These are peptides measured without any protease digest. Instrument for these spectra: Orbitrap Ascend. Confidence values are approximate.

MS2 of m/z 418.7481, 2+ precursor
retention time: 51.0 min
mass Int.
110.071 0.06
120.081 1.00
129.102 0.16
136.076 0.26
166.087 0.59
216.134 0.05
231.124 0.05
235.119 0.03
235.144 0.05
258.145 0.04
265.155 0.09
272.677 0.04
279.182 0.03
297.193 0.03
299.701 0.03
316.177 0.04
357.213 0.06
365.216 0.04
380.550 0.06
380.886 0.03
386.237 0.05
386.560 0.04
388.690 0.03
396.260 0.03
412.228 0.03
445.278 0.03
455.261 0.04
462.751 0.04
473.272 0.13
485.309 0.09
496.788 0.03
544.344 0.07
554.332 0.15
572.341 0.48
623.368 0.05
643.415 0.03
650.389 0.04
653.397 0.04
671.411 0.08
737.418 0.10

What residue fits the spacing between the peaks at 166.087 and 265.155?
A residue mass of 99.068, that of valine (V), matches the observed gap of 99.068.

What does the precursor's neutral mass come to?
By the relation M = (m/z − 1.00728) × 2, M is 835.482 Da.

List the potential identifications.
VSKSAVVF
Probability: 0.98

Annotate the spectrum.
120.081 immonium F, 166.087 y1, 572.341 b6, 554.332 b6-H2O, 473.272 b5, 737.418 y7, 265.155 y2, 671.411 b7, 544.344 a6, 357.213 SAVV internal, 216.134 SK internal, 386.237 KSAV internal, 258.145 SAV internal, 455.261 b5-H2O, 650.389 y6, 653.397 b7-H2O, 643.415 a7, 297.193 b3-H2O, 445.278 a5

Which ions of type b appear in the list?
b5, b6 and b7.